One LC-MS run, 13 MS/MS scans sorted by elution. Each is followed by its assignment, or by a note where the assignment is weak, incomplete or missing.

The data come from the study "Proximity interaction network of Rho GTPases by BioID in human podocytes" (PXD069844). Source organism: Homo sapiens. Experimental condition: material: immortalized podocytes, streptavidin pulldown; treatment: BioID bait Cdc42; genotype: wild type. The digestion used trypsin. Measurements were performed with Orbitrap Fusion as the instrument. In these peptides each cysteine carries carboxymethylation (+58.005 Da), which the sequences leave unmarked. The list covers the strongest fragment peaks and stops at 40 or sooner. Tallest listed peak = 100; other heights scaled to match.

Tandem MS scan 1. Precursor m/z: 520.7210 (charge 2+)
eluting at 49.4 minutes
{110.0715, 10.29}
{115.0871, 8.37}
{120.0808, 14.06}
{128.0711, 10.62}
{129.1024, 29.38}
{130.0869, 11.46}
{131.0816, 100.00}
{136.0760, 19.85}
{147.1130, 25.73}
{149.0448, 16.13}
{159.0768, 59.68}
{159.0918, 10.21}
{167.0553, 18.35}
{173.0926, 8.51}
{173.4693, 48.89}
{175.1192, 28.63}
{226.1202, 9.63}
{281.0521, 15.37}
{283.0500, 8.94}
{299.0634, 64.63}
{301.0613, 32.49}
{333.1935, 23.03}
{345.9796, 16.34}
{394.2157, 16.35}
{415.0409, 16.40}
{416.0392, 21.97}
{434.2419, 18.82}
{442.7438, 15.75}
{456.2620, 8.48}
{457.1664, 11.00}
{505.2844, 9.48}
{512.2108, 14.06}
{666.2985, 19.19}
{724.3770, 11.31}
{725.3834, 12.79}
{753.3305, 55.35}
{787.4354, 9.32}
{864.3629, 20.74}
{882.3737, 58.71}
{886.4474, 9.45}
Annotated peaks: 147.11: y1 | 333.19: y2 | 434.24: y3 | 505.28: y4 | 666.30: y5 | 753.33: y6 | 882.37: y7 | 159.08: b2 | 129.10: y1-H2O | 130.09: y1-NH3 | 864.36: y7-H2O | 131.08: a2 | 512.21: precursor-NH3^2 | 173.09: int AT | 159.09: Imm-W
Top candidate: SAESCATWK
Match probability: 99%

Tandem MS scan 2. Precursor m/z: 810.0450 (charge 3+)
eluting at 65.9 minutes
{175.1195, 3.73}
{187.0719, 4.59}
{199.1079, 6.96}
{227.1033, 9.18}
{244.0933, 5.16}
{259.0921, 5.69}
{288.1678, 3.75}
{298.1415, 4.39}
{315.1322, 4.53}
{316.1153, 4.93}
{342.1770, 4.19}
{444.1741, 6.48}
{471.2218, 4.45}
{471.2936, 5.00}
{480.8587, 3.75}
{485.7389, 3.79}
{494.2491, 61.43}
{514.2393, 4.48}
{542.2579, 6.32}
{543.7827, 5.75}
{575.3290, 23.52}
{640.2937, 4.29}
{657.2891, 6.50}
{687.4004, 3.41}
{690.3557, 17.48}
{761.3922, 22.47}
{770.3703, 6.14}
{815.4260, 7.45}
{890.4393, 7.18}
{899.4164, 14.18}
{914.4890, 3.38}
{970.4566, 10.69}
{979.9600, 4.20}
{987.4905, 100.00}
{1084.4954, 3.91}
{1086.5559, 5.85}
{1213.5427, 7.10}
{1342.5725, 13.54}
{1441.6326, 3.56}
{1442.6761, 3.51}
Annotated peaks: 175.12: y1 | 298.14: y4^2 | 1342.57: y10 | 815.43: b6 | 1086.56: b9 | 543.78: b9^2
Top candidate: LRMREELSAAPM(+15.99)DWMQEYR
Match probability: 30%
Also possible: LRMREELSAAPMDWM(+15.99)QEYR (25%)

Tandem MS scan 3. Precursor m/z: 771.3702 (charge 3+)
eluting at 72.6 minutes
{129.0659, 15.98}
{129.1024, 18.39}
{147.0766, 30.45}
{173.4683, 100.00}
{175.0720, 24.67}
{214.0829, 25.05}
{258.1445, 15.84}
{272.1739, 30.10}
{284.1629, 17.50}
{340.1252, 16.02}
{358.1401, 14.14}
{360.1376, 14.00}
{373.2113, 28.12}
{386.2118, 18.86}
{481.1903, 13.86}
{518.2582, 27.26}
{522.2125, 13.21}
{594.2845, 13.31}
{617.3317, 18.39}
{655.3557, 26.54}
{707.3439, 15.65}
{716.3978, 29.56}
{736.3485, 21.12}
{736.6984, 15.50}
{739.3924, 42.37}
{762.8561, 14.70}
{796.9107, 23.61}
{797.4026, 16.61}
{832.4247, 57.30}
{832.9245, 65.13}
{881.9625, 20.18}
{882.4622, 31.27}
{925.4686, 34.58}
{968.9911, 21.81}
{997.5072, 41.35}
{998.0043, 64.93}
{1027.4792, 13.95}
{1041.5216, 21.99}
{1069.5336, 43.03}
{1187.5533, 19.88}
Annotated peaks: 518.26: y4 | 617.33: y5 | 716.40: y6 | 739.39: y12^2 | 796.91: y13^2 | 832.42: y14^2 | 881.96: y15^2 | 925.47: y16^2 | 968.99: y17^2 | 997.51: y18^2 | 1069.53: y20^2 | 175.07: b2 | 129.10: y1-H2O | 258.14: y2-NH3 | 386.21: y3-NH3 | 214.08: b3-H2O | 358.14: b5-H2O | 147.08: a2 | 832.92: y14^2 iso1 | 882.46: y15^2 iso1 | 998.00: y18^2 iso1
Top candidate: SSGSGSSVADERVDYVVVDQQK
Match probability: 99%

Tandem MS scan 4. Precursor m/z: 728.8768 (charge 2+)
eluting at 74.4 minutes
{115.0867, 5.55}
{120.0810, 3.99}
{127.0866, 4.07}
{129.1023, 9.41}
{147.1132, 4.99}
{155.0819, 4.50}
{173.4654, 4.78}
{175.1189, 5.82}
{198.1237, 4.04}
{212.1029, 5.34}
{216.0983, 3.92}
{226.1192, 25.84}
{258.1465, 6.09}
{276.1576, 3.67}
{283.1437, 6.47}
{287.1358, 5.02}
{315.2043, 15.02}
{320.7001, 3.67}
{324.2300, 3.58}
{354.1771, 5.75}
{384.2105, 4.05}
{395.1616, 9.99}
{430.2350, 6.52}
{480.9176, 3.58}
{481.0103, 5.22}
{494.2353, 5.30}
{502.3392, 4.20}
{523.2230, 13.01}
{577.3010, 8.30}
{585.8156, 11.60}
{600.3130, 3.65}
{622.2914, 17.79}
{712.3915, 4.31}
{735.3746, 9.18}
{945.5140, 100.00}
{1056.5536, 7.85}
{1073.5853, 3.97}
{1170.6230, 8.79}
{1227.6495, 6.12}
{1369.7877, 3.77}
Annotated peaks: 147.11: y1 | 395.16: y3 | 523.22: y4 | 622.29: y5 | 735.37: y6 | 945.51: y8 | 1073.59: y9 | 1170.62: y10 | 585.82: y10^2 | 1227.65: y11 | 287.14: b4 | 129.10: y1-H2O | 1056.55: y9-NH3 | 577.30: y10-NH3^2 | 212.10: b3-H2O | 494.24: b6-H2O | 127.09: int GP-CO | 155.08: int GP | 198.12: int PQ-CO | 216.10: int QS | 226.12: int PQ | 283.14: int GPQ | 324.23: int PLL | 354.18: int AGPQ
Top candidate: ASAGPQPLLVQSCK
Match probability: 99%

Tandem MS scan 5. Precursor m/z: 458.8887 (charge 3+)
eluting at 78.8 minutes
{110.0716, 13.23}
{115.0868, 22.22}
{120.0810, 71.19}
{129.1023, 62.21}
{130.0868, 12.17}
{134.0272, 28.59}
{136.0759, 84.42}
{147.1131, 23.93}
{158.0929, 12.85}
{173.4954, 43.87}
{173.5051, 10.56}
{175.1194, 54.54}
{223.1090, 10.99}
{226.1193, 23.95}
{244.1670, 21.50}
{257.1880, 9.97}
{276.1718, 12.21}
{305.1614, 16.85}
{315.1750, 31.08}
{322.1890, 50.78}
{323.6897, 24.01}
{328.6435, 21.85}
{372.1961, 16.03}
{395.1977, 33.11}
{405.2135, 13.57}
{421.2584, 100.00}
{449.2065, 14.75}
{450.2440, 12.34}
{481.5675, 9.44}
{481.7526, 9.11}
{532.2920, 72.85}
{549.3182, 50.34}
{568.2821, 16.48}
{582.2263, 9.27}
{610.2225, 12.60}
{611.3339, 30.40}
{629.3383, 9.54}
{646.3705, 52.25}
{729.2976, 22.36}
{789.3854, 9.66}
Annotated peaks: 175.12: y1 | 322.19: y2 | 421.26: y3 | 549.32: y4 | 646.37: y5 | 323.69: y5^2 | 276.17: b2 | 405.21: b3 | 568.28: b4 | 729.30: b5 | 158.09: y1-NH3 | 305.16: y2-NH3 | 532.29: y4-NH3 | 629.34: y5-NH3 | 315.18: y5-NH3^2 | 226.12: int PQ | 582.23: int KEYC | 120.08: Imm-F | 136.08: Imm-Y
Top candidate: FKEYCPQVFR
Match probability: 98%

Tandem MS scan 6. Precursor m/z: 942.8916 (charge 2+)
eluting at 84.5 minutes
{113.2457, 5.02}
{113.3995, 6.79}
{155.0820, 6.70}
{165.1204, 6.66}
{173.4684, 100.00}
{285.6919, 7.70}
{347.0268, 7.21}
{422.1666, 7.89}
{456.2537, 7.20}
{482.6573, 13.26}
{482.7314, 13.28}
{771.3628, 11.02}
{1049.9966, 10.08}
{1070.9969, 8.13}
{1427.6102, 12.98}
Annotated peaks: 771.36: y7 | 1427.61: y13 | 155.08: b2
Top candidate: GPSSEGPEEEDGEGFSFK
Match probability: 60%

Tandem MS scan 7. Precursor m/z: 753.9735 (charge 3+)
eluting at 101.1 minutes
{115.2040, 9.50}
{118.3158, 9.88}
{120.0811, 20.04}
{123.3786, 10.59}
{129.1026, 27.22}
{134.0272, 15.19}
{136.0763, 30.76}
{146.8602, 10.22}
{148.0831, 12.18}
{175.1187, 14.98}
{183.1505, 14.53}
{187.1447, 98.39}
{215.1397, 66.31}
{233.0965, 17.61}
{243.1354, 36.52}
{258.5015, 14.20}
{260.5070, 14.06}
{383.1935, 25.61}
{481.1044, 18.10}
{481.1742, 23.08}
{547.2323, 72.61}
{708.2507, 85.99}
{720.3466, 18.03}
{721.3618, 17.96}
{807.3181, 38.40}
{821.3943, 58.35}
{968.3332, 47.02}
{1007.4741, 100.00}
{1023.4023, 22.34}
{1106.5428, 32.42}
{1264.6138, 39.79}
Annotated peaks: 175.12: y1 | 547.23: y4 | 708.25: y5 | 807.32: y6 | 968.33: y7 | 1023.40: y16^2 | 215.14: b2 | 187.14: a2 | 243.14: int EL
Top candidate: TLTELNKCCGLCVCPCNR
Match probability: 90%

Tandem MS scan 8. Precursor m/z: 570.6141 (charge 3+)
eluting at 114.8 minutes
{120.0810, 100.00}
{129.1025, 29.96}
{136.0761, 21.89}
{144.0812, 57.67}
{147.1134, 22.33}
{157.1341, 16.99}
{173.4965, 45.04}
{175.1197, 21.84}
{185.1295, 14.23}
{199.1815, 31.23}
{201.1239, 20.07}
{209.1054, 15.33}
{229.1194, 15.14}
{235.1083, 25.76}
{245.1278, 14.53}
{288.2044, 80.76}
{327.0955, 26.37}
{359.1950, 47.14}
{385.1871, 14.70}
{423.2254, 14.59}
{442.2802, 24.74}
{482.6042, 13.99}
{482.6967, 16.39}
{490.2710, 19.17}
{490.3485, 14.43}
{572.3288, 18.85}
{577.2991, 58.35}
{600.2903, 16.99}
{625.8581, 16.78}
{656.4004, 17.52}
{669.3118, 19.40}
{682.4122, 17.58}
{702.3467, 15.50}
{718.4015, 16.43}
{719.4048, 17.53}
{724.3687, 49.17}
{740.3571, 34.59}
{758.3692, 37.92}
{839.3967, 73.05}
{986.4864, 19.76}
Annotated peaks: 175.12: y1 | 288.20: y2 | 490.27: y4 | 577.30: y5 | 724.37: y6 | 839.40: y7 | 209.11: b2 | 600.29: b5 | 758.37: b7 | 986.49: b9 | 669.31: b6-H2O | 740.36: b7-H2O | 157.13: int AI-CO | 185.13: int AI | 201.12: int ID-CO | 229.12: int ID | 235.11: int FS | 120.08: Imm-F
Top candidate: AHPFFSAIDFSSDIR
Match probability: 99%

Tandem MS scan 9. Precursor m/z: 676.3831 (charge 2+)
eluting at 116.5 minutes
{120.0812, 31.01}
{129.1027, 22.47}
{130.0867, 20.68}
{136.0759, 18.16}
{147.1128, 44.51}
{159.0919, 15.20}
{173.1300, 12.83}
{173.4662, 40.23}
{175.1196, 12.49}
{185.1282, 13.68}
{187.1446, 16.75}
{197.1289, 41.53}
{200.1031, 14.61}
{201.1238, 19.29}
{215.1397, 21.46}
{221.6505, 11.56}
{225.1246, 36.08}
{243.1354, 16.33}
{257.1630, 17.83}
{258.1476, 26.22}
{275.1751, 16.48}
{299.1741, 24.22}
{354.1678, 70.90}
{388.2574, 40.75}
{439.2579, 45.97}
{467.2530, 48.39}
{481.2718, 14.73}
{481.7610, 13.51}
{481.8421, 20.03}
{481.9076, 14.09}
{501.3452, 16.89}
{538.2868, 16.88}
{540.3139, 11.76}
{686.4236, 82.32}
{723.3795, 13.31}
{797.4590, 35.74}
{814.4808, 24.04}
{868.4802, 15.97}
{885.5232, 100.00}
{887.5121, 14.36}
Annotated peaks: 147.11: y1 | 275.18: y2 | 388.26: y3 | 501.35: y4 | 686.42: y6 | 814.48: y7 | 885.52: y8 | 225.12: b2 | 354.17: b3 | 467.25: b4 | 538.29: b5 | 723.38: b7 | 129.10: y1-H2O | 130.09: y1-NH3 | 257.16: y2-H2O | 258.15: y2-NH3 | 797.46: y7-NH3 | 868.48: y8-NH3 | 197.13: a2 | 439.26: a4 | 185.13: int IA | 200.10: int AQ | 215.14: int LE-CO | 243.14: int LE | 299.17: int GQI
Top candidate: (-17.03)-QLEIAQGQILQK
Match probability: 99%

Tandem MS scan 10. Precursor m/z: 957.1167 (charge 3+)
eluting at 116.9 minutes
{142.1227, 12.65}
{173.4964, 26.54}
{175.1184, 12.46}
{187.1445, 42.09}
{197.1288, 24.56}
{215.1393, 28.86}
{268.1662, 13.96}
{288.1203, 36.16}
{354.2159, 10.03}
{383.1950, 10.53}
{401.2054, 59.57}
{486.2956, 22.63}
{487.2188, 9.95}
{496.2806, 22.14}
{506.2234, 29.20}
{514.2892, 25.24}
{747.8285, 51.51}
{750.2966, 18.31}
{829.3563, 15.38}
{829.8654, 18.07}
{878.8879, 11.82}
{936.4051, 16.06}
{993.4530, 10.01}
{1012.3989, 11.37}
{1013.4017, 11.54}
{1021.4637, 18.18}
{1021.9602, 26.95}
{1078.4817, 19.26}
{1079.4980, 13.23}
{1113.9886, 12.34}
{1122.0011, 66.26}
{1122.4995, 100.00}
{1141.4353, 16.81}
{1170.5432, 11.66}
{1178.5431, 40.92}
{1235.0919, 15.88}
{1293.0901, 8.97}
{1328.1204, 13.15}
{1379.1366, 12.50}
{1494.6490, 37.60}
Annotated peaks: 175.12: y1 | 506.22: y4 | 750.30: y6 | 1012.40: y8 | 1141.44: y9 | 1494.65: y12 | 747.83: y12^2 | 829.36: y13^2 | 878.89: y14^2 | 936.41: y15^2 | 1021.46: y17^2 | 1078.48: y18^2 | 1122.00: y19^2 | 1178.54: y20^2 | 1235.09: y21^2 | 1328.12: y23^2 | 215.14: b2 | 401.21: b4 | 514.29: b5 | 197.13: b2-H2O | 268.17: b3-H2O | 383.20: b4-H2O | 496.28: b5-H2O | 187.14: a2 | 486.30: a5 | 288.12: int TAD | 354.22: int PQK | 829.87: y13^2 iso1 | 1013.40: y8 iso1 | 1021.96: y17^2 iso1 | 1122.50: y19^2 iso1
Top candidate: ITADLLSNGIDVYPQKEFDEDSEDR
Match probability: 99%

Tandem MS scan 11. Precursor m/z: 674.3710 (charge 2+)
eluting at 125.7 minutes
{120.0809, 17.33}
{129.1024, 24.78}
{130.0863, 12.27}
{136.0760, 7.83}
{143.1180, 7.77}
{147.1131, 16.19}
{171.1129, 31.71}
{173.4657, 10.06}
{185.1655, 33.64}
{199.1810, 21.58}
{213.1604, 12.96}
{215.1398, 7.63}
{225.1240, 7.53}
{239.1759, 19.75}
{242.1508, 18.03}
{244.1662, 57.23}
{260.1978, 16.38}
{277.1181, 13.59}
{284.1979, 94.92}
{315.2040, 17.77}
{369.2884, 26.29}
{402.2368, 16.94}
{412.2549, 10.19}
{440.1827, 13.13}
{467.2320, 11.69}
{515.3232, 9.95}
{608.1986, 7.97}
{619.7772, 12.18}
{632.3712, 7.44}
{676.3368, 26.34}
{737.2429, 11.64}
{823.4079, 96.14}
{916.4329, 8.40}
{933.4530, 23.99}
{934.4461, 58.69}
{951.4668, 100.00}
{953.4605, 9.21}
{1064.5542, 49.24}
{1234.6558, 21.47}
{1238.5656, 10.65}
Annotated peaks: 147.11: y1 | 244.17: y2 | 315.20: y3 | 402.24: y4 | 515.32: y5 | 676.34: y6 | 823.41: y7 | 951.47: y8 | 1064.55: y9 | 1234.66: y11 | 171.11: b2 | 284.20: b3 | 129.10: y1-H2O | 130.09: y1-NH3 | 933.45: y8-H2O | 934.45: y8-NH3 | 467.23: y8-H2O^2 | 143.12: a2 | 242.15: int IQ | 412.25: int GLIQ | 120.08: Imm-F
Top candidate: IGLIQFCLSAPK
Match probability: 99%

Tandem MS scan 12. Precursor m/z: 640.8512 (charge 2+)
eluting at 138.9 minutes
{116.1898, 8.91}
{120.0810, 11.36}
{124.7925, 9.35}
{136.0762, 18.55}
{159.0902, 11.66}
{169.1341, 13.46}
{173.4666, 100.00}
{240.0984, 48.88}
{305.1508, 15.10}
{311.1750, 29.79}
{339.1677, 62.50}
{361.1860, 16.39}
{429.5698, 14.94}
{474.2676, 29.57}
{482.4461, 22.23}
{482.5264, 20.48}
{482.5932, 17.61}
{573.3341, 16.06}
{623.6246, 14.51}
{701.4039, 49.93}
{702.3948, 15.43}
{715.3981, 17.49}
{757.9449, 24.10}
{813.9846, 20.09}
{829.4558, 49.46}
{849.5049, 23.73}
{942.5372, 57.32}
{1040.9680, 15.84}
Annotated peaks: 942.54: y10 | 240.10: b2 | 339.17: b3 | 311.18: a3
Top candidate: (-17.03)-QQVGTLRGLPTGA
Match probability: 60%

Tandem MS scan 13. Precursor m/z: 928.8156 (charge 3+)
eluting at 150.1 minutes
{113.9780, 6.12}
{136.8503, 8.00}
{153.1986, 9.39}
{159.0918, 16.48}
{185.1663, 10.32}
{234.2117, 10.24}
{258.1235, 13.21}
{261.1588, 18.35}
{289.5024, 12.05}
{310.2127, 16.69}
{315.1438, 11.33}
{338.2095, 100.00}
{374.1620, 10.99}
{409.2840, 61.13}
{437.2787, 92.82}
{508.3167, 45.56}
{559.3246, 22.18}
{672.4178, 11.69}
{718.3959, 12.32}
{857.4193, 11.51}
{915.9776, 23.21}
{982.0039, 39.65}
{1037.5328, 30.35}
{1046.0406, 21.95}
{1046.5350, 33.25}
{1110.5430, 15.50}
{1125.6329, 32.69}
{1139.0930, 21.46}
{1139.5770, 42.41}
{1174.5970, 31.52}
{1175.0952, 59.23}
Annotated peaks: 261.16: y2 | 559.32: y5 | 1125.63: y10 | 982.00: y18^2 | 1046.04: y19^2 | 1174.60: y21^2 | 338.21: b3 | 437.28: b4 | 508.32: b5 | 915.98: y17-NH3^2 | 310.21: a3 | 409.28: a4 | 258.12: int AW | 159.09: Imm-W | 1046.54: y19^2 iso1 | 1175.10: y21^2 iso1
Top candidate: (-17.03)-QLLVAWQDQEGVHATPENLINALNK
Match probability: 90%